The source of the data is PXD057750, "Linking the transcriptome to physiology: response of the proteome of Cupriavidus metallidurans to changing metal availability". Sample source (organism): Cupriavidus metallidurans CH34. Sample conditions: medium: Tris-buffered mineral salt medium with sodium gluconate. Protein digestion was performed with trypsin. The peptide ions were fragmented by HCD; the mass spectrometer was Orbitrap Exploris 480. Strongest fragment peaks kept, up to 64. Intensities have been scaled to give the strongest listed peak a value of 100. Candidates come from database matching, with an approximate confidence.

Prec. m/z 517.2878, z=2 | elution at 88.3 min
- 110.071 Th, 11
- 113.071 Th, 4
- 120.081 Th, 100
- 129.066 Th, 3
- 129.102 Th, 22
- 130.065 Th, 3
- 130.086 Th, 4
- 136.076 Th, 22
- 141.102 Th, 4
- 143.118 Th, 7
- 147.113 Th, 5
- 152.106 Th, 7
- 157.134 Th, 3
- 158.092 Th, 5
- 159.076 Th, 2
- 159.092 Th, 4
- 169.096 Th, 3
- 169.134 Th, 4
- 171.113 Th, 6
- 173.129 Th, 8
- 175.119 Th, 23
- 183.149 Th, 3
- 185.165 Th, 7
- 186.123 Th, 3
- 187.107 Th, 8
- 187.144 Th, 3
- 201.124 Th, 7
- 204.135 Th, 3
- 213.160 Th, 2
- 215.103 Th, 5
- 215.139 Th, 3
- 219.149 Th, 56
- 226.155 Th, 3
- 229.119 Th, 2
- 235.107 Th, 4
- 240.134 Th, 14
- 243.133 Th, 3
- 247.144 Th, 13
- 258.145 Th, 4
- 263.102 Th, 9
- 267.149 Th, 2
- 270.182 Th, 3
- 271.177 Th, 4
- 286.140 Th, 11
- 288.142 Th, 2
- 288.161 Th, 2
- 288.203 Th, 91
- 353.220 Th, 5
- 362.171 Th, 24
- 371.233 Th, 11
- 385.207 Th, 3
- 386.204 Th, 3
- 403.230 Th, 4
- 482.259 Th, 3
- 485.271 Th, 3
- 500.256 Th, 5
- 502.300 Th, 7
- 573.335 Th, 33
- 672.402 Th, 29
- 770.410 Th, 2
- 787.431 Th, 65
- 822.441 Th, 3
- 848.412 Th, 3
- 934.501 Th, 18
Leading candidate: VFDVAVDIR - 0.99
Elemental formula: C47H76N12O14
Calculated monoisotopic mass: 1032.5604 Da
Precursor mass error: +0.6 ppm
Intensity explained: 74%
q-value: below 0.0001
Protein match: dTDP-4-dehydrorhamnose 3,5-epimerase (rfbC, Q1LJS1)
Protein positions: 82-90
Annotated peaks: 120.081 -> imm. F | 143.118 -> int. VA-28 | 158.092 -> y1-17 | 171.113 -> int. VA | 175.119 -> y1 | 187.107 -> int. DV-28 | 201.124 -> int. DI-28 | 215.103 -> int. DV | 219.149 -> a2 | 229.119 -> int. DI | 235.107 -> int. FD-28 | 247.144 -> b2 | 263.102 -> int. FD | 270.182 -> int. VAV | 271.177 -> y2-17 | 286.140 -> int. DVA | 288.203 -> y2 | 362.171 -> b3 | 385.207 -> int. DVAV | 386.204 -> y3-17 | 403.230 -> y3 | 485.271 -> y4-17 | 502.300 -> y4 | 573.335 -> y5 | 672.402 -> y6 | 770.410 -> y7-17 | 787.431 -> y7 | 934.501 -> y8